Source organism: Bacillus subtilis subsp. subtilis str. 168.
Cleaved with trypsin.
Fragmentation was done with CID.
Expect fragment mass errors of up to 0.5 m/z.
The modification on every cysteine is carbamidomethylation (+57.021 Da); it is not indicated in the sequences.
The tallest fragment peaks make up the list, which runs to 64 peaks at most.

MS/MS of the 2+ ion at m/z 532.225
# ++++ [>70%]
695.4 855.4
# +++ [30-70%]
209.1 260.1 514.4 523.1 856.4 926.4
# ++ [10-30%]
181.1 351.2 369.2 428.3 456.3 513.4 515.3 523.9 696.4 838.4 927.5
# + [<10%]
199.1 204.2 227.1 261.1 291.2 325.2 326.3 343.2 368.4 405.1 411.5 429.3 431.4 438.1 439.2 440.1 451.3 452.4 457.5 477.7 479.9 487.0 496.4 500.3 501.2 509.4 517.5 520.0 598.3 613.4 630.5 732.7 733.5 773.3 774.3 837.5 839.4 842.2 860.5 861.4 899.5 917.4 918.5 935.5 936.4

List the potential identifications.
HACPFCSGK
Confidence in the match: 0.99

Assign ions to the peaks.
y7: 855.4
y6: 695.4
parent-H2O 2+: 523.1
y8: 926.4
b2: 209.1
y7 isotope: 856.4
y6 isotope: 696.4
y8 isotope: 927.5
b3: 369.2
b3-H2O: 351.2
y7-NH3: 838.4
y7 2+: 428.3
a2: 181.1
b6: 773.3
b5: 613.4
b8: 917.4
y4: 451.3
y3: 291.2
b7: 860.5
y7-H2O: 837.5
y7-NH3 isotope: 839.4
b8 isotope: 918.5
b7 isotope: 861.4
b6 isotope: 774.3
y2: 204.2
y5: 598.3
y4 isotope: 452.4

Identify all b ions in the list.
b2, b3, b5, b6, b7 and b8.

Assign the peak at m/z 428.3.
The m/z 428.3 peak is y7 2+, meaning the last 7 residues (CPFCSGK), charge 2+.

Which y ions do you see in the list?
y2, y3, y4, y5, y6, y7 and y8.

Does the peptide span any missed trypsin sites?
The peptide contains none.